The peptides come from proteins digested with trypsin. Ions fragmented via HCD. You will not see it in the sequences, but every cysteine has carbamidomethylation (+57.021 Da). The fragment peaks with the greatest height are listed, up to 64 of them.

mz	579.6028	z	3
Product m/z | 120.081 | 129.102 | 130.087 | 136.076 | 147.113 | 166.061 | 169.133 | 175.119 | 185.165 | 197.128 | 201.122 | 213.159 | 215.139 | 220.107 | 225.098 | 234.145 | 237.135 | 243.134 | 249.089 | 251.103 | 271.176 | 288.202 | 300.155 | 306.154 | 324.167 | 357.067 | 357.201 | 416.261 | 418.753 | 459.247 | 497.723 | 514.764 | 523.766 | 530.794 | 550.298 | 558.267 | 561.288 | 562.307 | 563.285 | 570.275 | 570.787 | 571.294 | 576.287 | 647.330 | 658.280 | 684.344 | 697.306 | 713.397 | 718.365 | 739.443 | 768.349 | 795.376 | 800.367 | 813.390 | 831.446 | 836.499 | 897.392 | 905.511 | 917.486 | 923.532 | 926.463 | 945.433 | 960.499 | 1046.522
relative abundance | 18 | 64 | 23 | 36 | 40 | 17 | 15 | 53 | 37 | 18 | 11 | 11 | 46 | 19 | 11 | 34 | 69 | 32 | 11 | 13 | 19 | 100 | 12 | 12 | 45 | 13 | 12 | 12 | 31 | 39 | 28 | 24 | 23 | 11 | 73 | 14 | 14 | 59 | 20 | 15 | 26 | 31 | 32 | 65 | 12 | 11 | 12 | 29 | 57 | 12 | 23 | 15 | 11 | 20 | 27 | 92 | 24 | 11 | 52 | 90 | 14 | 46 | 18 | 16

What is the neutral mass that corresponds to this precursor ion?
1735.787 Da, from (m/z − 1.00728) × 3.

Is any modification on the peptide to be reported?
Yes, record oxidation on M1.

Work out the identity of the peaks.
175.119 (y1), 288.202 (y2), 416.261 (y3), 576.287 (y4), 647.330 (y5), 324.167 (y5++), 718.365 (y6), 831.446 (y7), 960.499 (y8), 795.376 (y13++), 271.176 (y2-NH3), 249.089 (a2), 558.267 (prec-CH4SO+++)

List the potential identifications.
M[Oxidation]EENEKELAACQLR
Match confidence: 99%
Likely co-fragmented peptide: LEGFHTQISK (2+), giving 147.113 (y1), 234.145 (y2), 243.134 (b2), 300.155 (b3), 713.397 (y6), 813.390 (b7), 917.486 (y8), 1046.522 (y9)